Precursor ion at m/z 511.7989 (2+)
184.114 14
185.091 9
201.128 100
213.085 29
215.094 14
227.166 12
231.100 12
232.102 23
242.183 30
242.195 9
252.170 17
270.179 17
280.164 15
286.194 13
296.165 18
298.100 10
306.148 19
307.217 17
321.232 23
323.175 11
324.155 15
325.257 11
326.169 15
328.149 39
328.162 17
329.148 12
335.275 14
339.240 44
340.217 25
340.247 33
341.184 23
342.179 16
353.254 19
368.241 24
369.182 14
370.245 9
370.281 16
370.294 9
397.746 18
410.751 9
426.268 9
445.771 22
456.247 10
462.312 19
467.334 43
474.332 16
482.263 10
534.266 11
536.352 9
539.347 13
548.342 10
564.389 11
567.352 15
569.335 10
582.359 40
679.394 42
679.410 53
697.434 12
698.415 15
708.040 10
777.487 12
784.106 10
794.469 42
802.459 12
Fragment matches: y5+ 569.335, y6+ +K 697.434, y7+ +P 794.469, y7++ 397.746, b3+ +DLP 326.169, b6+ +KPK 679.410, b6++ 340.217, y8-NH3++ 445.771, a2+ 201.128
Likeliest peptide: DLPKPKDLP
Certainty: very likely, 85%
Modifications: none | Molecular formula: C47H79N11O14 | Calculated monoisotopic mass: 1021.5808 Da | Bonds covered: 4 of 8 | Precursor neutral mass: 1021.583 Da | Residues whose order the peaks leave open: D1-L2, P5-K6, D7-P9

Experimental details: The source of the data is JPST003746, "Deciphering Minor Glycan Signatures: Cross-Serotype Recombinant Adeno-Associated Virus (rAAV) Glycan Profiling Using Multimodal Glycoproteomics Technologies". Sample details: organism: adeno-associated virus (recombinant vector); strain: AAV serotype 5; material: purified recombinant AAV vector preparation. For digestion, Asp-N was used. Analysis was carried out on timsTOF fleX MALDI-2.